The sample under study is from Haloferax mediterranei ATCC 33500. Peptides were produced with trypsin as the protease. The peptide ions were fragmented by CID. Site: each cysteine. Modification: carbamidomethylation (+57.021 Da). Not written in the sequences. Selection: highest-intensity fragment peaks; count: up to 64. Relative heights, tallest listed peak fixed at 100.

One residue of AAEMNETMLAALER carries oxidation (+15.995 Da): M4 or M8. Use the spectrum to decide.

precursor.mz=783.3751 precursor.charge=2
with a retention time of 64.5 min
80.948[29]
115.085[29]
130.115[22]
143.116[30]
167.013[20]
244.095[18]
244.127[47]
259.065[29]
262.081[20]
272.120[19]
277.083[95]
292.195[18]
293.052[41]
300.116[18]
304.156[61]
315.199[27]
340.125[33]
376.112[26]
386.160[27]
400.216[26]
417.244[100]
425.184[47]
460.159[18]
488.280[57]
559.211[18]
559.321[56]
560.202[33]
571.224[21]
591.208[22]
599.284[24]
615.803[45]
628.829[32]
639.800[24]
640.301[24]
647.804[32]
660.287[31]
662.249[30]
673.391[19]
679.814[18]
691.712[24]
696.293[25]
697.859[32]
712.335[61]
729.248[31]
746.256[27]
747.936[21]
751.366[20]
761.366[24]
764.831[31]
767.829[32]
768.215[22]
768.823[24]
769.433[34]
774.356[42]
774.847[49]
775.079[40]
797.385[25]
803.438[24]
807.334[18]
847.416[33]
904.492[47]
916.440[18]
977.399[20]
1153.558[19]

b6 at 662.249, y7 at 803.438 and y8 at 904.492: consistent with M4, not with M8. M4 is the modified position, so the peptide reads AAEM[Oxidation]NETMLAALER.

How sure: 0.90
Interpreted peaks:
115.085: a2
244.127: a3
272.120: b3
304.156: y2
400.216: y3-17
417.244: y3
488.280: y4
559.321: y5
615.803: y11-64(2+)
647.804: y11(2+)
662.249: b6
712.335: y12(2+)
746.256: b7-17
751.366: parent-64(2+)
774.356: parent-18(2+)
774.847: parent-17(2+)
803.438: y7
904.492: y8